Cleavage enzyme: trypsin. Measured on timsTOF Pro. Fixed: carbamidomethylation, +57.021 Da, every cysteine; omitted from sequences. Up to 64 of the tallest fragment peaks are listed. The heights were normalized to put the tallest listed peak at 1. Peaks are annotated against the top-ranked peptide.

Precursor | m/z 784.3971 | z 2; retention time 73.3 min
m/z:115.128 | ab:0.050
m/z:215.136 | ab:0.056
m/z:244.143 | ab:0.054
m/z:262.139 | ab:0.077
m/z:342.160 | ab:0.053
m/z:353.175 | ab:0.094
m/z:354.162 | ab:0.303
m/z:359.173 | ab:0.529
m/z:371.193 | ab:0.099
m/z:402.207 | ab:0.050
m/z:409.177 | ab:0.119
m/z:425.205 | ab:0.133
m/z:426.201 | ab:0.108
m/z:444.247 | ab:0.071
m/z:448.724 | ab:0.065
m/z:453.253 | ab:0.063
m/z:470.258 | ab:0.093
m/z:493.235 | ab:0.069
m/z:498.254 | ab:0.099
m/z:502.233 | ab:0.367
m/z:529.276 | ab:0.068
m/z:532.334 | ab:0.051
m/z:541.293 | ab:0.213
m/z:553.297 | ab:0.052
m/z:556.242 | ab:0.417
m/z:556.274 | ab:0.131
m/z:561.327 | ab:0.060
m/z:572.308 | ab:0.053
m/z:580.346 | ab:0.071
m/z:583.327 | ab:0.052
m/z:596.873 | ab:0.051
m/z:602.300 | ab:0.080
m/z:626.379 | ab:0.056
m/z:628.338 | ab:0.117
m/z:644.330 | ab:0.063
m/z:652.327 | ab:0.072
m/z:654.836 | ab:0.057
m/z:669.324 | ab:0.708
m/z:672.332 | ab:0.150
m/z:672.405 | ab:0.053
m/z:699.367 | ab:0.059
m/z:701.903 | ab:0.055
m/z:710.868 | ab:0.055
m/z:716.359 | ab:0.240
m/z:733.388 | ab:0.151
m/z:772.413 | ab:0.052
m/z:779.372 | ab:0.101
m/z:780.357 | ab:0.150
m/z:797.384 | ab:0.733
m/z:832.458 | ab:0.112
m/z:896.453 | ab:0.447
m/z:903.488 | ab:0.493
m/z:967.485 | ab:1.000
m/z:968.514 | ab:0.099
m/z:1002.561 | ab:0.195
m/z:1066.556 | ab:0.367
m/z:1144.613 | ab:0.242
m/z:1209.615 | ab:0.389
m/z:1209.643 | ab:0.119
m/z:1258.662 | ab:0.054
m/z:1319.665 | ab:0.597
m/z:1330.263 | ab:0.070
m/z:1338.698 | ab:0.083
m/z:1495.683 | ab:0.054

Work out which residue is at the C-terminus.
Lysine (K)

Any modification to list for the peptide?
The answer is yes: oxidation on M11.

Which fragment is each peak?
{"262.139": "y2", "371.193": "IQE internal", "409.177": "y3", "448.724": "y7 2+", "470.258": "IQEV internal", "502.233": "b4", "556.242": "y4", "669.324": "y5", "672.332": "b6", "733.388": "y6-CH4SO", "779.372": "y6-H2O", "780.357": "y6-NH3", "797.384": "y6", "832.458": "y7-CH4SO", "896.453": "y7", "903.488": "y8-CH4SO", "967.485": "y8", "1002.561": "y9-CH4SO", "1066.556": "y9"}

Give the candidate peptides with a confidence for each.
#1 MIQEVAVQLFM[+15.9949]DK, probability 99%